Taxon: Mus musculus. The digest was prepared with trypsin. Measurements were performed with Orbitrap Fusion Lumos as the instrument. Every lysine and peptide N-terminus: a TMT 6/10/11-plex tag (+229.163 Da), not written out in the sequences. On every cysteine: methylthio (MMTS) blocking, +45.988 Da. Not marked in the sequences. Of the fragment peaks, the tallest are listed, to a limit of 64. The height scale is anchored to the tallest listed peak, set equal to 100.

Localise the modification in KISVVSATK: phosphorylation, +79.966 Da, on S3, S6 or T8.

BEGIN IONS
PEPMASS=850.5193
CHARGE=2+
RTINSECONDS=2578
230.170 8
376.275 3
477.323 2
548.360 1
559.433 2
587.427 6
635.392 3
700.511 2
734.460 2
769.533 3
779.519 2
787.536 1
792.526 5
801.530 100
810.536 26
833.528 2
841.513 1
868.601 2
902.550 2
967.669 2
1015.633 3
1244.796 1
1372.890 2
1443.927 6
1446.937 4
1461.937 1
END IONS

The modification is on S3: KIS[Phospho]VVSATK. S3, not S6, is consistent with y4+ at 635.392, y5+ at 734.460 and y6+ at 833.528. S3 accounts for y2+ at 477.323, y4+ at 635.392 and y6+ at 833.528, which T8 cannot do.

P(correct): 99%
Annotated peaks:
- 376.275: y1+ +K
- 477.323: y2+ +T
- 548.360: y3+ +A
- 635.392: y4+ +S
- 734.460: y5+ +V
- 833.528: y6+ +V
- 587.427: b1+ +K
- 700.511: b2+ +I
- 902.550: y7-H3PO4+
- 1015.633: y8-H3PO4+
- 769.533: b3-H3PO4+
- 868.601: b4-H3PO4+
- 967.669: b5-H3PO4+
- 559.433: a1+
- 801.530: p-H3PO4++
- 841.513: p-H2O++
- 230.170: intact tag